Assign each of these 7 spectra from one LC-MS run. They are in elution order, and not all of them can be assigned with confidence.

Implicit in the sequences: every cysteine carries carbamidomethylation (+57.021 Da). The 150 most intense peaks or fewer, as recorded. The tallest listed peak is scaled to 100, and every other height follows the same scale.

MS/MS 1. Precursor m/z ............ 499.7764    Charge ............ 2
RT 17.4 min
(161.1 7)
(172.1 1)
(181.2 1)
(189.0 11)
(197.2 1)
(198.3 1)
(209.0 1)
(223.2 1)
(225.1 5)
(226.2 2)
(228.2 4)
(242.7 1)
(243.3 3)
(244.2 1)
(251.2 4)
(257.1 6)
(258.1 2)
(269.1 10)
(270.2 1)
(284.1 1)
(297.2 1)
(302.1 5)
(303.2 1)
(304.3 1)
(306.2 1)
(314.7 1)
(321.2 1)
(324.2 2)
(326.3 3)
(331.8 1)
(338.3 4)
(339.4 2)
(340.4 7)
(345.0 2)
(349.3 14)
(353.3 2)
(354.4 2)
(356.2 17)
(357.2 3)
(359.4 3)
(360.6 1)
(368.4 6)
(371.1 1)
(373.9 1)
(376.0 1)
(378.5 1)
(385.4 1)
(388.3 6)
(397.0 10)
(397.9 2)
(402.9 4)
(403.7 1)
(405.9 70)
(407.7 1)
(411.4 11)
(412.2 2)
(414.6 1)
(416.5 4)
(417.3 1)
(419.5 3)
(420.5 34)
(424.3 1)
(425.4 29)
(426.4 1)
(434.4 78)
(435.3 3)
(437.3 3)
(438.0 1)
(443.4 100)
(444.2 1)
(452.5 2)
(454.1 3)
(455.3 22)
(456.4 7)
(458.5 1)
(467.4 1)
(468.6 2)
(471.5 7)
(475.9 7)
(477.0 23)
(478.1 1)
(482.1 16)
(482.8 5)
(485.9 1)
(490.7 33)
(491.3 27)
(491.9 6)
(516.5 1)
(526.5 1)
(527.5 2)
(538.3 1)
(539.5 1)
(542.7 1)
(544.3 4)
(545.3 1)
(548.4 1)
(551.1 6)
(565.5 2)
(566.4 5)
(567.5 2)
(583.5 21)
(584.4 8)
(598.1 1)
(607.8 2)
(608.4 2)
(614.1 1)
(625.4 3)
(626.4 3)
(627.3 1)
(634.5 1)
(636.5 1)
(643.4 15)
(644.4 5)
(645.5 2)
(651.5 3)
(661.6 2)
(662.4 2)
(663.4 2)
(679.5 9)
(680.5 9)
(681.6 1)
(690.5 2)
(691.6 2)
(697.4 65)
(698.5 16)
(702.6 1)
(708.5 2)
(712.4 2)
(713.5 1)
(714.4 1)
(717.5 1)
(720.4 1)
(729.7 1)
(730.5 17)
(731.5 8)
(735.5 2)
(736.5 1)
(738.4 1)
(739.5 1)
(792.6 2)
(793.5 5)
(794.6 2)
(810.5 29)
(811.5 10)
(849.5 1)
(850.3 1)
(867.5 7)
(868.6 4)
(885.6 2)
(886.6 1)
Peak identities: y_2 (269.1); y_3 (356.2); y_4 (455.3); y_4^2+ (228.2); y_5 (583.5); y_6 (697.4); y_6^2+ (349.3); y_7 (810.5); y_7^2+ (405.9); b_2 (189.0); b_3 (302.1); b_5 (544.3); b_6 (643.4); b_7 (730.5); b_8 (867.5); b_8^2+ (434.4); y_2-H2O (251.2); y_4-H2O (437.3); y_5-NH3 (566.4); y_6-H2O (679.5); y_6-NH3 (680.5); y_7-H2O (792.6); y_7-NH3 (793.5); y_7-H2O^2+ (397.0); b_6-H2O (625.4); b_6-NH3 (626.4); b_7-H2O (712.4); a_2 (161.1); p-H2O^2+ (490.7); y_3 isotope (357.2); y_4 isotope (456.4); b_5 isotope (545.3); y_5-NH3 isotope (567.5); y_5 isotope (584.4); b_6-NH3 isotope (627.3); b_6 isotope (644.4); y_6-NH3 isotope (681.6); y_6 isotope (698.5); b_7-H2O isotope (713.5); b_7 isotope (731.5); y_7-NH3 isotope (794.6); y_7 isotope (811.5); b_8 isotope (868.6)
Suggested sequence: GMINKVSHL 0.99
Bond coverage: 7 of 8
Precursor neutral mass: 997.538 Da
Residues the ladder does not order: G1-M2

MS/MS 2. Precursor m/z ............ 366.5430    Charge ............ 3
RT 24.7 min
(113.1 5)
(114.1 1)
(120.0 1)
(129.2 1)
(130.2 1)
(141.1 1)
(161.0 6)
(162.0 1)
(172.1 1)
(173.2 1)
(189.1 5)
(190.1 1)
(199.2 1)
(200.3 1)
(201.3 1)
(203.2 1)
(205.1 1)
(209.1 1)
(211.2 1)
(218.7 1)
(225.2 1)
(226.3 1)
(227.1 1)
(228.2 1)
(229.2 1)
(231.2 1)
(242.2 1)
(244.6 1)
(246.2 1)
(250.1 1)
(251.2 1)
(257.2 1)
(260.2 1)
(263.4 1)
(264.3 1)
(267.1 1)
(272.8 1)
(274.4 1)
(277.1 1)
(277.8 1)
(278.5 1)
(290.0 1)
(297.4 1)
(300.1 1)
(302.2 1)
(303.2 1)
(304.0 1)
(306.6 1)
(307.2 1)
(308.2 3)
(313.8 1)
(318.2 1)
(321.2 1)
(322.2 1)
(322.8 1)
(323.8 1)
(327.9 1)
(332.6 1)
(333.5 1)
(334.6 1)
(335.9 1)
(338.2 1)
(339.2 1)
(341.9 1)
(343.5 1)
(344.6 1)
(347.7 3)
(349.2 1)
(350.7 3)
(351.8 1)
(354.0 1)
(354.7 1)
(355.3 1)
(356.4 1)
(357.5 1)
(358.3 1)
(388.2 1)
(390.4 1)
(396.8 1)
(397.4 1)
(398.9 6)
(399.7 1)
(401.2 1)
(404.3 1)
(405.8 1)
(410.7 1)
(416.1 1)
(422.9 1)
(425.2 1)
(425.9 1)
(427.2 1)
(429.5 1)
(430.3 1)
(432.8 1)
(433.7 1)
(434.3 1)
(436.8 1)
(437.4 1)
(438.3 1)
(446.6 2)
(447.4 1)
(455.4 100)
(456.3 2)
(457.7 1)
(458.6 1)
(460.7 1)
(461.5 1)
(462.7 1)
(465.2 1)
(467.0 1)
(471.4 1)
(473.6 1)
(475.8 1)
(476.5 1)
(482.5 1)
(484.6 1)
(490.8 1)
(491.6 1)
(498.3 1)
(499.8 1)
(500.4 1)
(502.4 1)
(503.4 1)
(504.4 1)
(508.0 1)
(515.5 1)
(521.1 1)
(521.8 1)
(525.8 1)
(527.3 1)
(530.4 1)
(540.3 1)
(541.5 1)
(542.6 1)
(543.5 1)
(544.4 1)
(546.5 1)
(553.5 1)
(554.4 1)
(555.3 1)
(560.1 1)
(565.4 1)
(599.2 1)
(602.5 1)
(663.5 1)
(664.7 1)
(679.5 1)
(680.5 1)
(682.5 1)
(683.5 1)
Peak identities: y_7^2+ (398.9); y_9^3+ (347.7); b_2 (189.1); a_2 (161.0); y_4 or y_8^2+ (455.4)
Suggested sequence: GMINKVSHLV 0.70
Precursor neutral mass: 1096.607 Da

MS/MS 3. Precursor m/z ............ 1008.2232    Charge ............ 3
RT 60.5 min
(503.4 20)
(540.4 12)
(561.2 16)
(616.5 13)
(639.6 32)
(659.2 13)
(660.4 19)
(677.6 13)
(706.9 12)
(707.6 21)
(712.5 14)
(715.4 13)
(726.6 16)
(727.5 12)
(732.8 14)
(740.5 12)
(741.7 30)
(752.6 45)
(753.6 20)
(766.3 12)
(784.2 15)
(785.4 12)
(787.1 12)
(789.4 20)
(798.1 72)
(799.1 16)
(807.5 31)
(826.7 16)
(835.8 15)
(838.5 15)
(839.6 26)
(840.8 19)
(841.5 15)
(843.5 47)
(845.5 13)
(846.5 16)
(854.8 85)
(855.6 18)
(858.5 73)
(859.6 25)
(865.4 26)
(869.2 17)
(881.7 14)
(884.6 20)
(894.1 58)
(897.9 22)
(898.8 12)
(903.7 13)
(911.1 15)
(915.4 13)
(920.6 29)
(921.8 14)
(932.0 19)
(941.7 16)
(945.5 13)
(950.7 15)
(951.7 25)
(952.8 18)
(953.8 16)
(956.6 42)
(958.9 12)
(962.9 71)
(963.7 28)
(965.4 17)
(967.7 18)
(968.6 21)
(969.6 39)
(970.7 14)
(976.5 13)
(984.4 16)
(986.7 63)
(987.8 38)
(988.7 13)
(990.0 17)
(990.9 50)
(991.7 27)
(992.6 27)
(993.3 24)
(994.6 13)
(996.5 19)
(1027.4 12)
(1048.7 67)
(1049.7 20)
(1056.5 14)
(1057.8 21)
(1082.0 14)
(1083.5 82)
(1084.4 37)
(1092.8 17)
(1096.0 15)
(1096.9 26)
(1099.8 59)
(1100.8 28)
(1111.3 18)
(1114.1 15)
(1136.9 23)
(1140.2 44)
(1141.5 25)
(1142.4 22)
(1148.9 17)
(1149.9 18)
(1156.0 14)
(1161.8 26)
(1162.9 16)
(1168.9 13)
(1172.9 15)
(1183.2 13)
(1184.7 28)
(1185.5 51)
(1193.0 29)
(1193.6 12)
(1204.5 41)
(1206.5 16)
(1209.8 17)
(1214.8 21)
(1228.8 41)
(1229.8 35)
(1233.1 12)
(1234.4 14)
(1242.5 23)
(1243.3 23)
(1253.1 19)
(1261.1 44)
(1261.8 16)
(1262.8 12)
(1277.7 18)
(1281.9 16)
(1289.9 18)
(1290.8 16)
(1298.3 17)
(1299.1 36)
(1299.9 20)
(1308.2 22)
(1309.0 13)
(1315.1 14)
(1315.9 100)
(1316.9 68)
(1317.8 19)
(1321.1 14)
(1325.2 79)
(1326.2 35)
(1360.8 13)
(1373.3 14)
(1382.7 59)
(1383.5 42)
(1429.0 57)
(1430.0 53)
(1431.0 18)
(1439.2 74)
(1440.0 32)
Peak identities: y_7 (858.5); y_8 (986.7); y_9 (1099.8); y_10 (1228.8); y_11 (1315.9); y_12 (1429.0); y_14^2+ (835.8); y_19^2+ (1092.8); y_21^2+ (1193.0); y_22^2+ (1242.5); y_23^2+ (1299.1); b_7 (639.6); b_8 (752.6); b_9 (839.6); b_10 (967.7); b_11 (1096.9); b_14^2+ (677.6); b_15^2+ (741.7); b_16^2+ (798.1); b_17^2+ (854.8); b_19^2+ (962.9); b_21^2+ (1083.5); b_22^2+ (1140.2); b_26^2+ (1382.7); b_27^2+ (1439.2); y_8-H2O (968.6); b_10-NH3 (950.7); b_8 isotope (753.6); y_7 isotope (859.6); y_8 isotope (987.8); y_9 isotope (1100.8); y_10 isotope (1229.8); y_11 isotope (1316.9); y_12 isotope (1430.0)
Suggested sequence: LAGGKLVLSKEGAEQIISEIQNQ(+0.98)LQNLK 0.35 / LAGGKLVLSKEGAEQIISEIQNQLQ(+0.98)NLK 0.30 / LAGGKLVLSKEGAEQIISEIQNQLQN(+0.98)LK 0.15 / LAGGKLVLSKEGAEQIISEIQN(+0.98)QLQNLK 0.15
Precursor neutral mass: 3021.648 Da

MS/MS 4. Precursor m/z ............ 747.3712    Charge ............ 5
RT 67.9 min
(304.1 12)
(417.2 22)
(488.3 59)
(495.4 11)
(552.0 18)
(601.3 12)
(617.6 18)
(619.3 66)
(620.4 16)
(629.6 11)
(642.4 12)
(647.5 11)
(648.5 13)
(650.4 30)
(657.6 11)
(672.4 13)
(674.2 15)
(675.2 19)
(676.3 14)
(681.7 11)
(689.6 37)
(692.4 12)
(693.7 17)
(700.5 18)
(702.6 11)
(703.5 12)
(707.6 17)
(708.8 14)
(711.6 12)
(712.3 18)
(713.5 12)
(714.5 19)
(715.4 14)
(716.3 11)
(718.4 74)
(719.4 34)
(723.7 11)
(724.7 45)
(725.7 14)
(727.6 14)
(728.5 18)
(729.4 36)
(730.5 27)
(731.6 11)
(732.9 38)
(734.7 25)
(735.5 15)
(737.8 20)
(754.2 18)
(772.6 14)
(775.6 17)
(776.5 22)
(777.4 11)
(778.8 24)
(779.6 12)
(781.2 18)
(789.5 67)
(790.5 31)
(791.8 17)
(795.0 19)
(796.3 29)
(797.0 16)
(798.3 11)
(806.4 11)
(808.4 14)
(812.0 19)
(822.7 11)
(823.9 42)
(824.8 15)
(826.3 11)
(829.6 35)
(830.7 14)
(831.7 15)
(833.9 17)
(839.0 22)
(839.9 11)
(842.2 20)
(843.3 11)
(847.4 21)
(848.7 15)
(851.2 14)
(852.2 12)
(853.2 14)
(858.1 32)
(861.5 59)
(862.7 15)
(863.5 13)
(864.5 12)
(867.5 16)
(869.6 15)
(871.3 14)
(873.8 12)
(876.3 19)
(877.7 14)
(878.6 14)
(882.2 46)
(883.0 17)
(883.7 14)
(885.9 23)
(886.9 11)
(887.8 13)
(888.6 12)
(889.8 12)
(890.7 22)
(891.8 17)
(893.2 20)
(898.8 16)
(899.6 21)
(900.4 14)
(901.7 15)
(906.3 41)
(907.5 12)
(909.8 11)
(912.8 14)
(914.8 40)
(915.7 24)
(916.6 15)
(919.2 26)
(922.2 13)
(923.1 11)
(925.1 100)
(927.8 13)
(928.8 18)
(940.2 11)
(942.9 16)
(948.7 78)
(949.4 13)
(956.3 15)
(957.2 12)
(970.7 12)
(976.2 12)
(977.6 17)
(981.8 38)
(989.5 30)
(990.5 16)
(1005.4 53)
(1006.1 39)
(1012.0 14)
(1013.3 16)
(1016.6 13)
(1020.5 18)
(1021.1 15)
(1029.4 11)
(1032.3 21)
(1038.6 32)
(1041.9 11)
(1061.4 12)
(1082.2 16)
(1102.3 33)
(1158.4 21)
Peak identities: y_2 (304.1); y_3 (417.2); y_4 (488.3); y_5 (619.3); y_6 (718.4); y_7 (789.5); y_10 (1016.6); b_10 (989.5); b_21^2+ (1102.3); b_26^3+ (906.3); y_5-H2O (601.3); y_21^3+ or b_14^2+ (724.7); y_5 isotope (620.4); y_6 isotope (719.4); y_7 isotope (790.5); b_10 isotope (990.5)
Suggested sequence: GMAEMQKGGVIMDVIN(+0.98)AEQAKIAEEAGAVAVMALER isolated at M+1 0.35 / GMAEMQ(+0.98)KGGVIMDVIN(+0.98)AEQAKIAEEAGAVAVMALER 0.35 / GMAEMQ(+0.98)KGGVIMDVINAEQ(+0.98)AKIAEEAGAVAVMALER 0.10
Precursor neutral mass: 3731.820 Da (M+1 peak)

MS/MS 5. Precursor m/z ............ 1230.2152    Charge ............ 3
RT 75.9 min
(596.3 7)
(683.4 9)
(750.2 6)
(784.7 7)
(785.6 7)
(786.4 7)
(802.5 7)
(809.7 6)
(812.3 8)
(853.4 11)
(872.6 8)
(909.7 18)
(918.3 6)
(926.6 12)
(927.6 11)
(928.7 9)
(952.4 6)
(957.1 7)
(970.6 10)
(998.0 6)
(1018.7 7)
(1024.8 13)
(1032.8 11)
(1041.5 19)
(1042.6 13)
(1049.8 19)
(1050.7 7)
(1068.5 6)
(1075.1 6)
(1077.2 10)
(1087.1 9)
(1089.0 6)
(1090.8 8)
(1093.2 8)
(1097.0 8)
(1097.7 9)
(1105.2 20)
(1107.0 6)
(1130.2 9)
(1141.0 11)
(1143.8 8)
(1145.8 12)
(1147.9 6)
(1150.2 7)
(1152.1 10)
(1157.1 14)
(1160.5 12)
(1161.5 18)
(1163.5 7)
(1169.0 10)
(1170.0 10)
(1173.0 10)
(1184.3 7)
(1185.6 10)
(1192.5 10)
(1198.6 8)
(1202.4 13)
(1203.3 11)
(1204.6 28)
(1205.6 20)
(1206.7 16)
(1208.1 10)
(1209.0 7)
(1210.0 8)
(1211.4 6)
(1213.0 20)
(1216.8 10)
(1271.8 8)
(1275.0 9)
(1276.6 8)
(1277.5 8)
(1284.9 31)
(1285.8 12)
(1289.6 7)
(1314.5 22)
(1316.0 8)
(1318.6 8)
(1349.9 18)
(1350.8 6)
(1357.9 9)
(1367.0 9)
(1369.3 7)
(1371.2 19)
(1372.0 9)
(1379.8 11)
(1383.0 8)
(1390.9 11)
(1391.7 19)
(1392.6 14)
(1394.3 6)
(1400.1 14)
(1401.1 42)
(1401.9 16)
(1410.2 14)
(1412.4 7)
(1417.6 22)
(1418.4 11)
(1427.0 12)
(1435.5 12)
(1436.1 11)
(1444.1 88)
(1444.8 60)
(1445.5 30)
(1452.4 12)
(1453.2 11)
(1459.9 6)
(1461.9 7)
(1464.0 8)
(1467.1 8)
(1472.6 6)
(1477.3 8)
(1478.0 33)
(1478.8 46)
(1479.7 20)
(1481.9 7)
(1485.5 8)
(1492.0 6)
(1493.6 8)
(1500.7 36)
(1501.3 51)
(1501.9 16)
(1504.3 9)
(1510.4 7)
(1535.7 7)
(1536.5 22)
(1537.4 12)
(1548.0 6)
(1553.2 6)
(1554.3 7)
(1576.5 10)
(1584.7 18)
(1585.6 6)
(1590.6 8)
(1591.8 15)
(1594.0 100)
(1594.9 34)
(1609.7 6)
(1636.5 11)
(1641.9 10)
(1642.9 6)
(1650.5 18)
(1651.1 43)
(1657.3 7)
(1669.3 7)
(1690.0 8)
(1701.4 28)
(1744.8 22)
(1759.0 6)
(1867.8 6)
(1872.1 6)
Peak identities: y_5 (596.3); y_6 (683.4); y_11 (1391.7); y_12 (1478.8); y_13 (1591.8); y_18^2+ (1068.5); y_20^2+ (1161.5); y_22^2+ (1276.6); y_24^2+ (1401.1); y_25^2+ (1444.1); y_26^2+ (1500.7); y_27^2+ (1536.5); y_28^2+ (1594.0); y_29^2+ (1650.5); b_8 (802.5); b_20^2+ (1049.8); b_8-NH3 (785.6); b_9-NH3 (872.6); y_11 isotope (1392.6); y_12 isotope (1479.7)
Suggested sequence: NSSTIDALSTM(+15.99)VMEGSMVKVISWYDN(+0.98)ESGYSNR 0.45 / NSSTIDALSTMVM(+15.99)EGSMVKVISWYDN(+0.98)ESGYSNR 0.40 / NSSTIDALSTMVM(+15.99)EGSMVKVISWYDNESGYSN(+0.98)R 0.05
Precursor neutral mass: 3687.624 Da

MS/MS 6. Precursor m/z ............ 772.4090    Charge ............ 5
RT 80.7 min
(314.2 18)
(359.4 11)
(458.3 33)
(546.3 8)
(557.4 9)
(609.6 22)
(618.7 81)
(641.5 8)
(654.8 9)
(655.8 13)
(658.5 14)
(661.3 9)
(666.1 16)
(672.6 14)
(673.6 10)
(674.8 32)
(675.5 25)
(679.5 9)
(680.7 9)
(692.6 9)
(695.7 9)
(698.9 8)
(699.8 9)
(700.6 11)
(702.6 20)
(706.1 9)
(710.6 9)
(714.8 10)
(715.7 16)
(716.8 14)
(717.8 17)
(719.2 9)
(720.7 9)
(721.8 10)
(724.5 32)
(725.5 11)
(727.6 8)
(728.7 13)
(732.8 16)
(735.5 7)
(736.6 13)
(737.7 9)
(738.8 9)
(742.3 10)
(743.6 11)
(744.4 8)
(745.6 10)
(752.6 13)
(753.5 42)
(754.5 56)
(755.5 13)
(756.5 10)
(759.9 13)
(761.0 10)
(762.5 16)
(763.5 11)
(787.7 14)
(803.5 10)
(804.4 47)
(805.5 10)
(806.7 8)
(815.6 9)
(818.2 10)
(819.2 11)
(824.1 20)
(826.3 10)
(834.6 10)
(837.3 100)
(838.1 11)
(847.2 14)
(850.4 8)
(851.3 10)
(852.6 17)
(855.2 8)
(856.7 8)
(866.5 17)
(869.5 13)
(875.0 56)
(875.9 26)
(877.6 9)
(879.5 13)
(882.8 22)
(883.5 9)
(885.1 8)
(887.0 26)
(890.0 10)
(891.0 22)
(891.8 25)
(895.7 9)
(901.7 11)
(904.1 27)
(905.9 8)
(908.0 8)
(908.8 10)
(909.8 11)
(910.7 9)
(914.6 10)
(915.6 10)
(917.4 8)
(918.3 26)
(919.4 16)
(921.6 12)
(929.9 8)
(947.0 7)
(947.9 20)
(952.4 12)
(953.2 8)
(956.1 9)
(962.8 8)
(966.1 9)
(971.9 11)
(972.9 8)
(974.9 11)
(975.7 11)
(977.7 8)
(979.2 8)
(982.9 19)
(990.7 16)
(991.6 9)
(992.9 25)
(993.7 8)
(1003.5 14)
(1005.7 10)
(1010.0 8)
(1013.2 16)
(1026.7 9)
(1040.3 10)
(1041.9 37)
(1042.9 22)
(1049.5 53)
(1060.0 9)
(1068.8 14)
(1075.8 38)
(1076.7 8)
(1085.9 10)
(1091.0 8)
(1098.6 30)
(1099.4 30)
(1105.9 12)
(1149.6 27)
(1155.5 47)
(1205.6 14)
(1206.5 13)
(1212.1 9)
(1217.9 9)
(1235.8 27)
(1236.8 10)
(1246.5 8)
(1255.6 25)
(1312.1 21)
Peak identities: y_3 (359.4); y_4 (458.3); y_5 (557.4); y_11^2+ (618.7); y_12^2+ (674.8); y_13^2+ (724.5); y_19^2+ (1068.8); b_3 (314.2); b_9 (952.4); b_20^2+ (1075.8); b_21^2+ (1149.6)
Suggested sequence: SLLPDPVETLKASEQ(+0.98)LLEEGFIVLPYTSDDVVLAR 0.75 / SLLPDPVETLKASEQLLEEGFIVLPYTSDDVVLAR isolated at M+1 0.15
Precursor neutral mass: 3857.009 Da

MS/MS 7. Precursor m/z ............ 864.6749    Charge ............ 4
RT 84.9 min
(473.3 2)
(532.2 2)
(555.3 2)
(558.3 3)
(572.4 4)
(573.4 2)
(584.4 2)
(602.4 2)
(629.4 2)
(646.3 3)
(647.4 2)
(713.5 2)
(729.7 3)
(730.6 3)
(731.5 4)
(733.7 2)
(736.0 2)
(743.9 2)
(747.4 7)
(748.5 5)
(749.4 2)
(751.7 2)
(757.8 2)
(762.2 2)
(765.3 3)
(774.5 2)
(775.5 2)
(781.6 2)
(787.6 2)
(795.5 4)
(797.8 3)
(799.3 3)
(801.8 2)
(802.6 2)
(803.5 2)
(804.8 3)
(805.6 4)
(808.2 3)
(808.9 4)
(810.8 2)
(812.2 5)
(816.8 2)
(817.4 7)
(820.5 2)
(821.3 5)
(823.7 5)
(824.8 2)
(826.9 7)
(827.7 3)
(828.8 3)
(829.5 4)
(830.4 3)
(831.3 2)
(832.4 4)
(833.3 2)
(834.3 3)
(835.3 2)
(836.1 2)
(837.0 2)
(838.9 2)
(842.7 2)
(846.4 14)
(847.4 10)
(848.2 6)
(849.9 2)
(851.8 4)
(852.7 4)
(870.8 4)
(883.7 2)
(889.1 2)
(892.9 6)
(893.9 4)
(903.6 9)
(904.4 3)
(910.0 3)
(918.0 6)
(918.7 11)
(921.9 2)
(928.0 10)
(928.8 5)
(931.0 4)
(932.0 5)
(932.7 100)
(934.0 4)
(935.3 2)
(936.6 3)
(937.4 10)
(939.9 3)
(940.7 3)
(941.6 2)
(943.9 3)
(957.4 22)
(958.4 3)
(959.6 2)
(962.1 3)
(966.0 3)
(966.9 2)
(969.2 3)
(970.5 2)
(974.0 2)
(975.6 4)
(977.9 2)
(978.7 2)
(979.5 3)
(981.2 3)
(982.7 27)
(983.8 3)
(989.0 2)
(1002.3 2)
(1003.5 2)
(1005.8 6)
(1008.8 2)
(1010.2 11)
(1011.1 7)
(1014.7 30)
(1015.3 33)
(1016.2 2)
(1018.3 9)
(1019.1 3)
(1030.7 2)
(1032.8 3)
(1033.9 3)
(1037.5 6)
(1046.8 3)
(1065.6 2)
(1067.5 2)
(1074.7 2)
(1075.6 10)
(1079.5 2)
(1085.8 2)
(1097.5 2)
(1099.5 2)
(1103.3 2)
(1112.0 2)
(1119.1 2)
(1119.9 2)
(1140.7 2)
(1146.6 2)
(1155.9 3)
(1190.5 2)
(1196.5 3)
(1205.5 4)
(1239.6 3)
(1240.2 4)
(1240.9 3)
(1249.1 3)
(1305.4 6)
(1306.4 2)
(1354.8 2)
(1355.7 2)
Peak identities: y_8 (846.4); b_7 (832.4); b_26^3+ (903.6); b_27^3+ (937.4); b_29^3+ (1018.3); b_7 isotope (833.3)
Suggested sequence: KKFLEADIGITGCNFAIADTGSVSLVTNEGNGR isolated at M+1 0.25 / KKFLEADIGITGCN(+0.98)FAIADTGSVSLVTNEGNGR 0.25 / KKFLEADIGITGCNFAIADTGSVSLVTNEGN(+0.98)GR 0.20
Precursor neutral mass: 3454.670 Da (M+1 peak)

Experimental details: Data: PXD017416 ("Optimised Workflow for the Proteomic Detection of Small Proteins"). Sample source (organism): Bacillus subtilis subsp. subtilis str. 168. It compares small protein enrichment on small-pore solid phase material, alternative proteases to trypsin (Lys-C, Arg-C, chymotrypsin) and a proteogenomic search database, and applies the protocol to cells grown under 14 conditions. Sample conditions: strain: 168 trp+; material: cells (intracellular proteins); extract: Arg-C digest; method: LTQ Orbitrap Elite, CID. Digestion of the proteins employed trypsin. Fragmentation mode: CID. The fragment scans are low resolution (about ±0.5 m/z).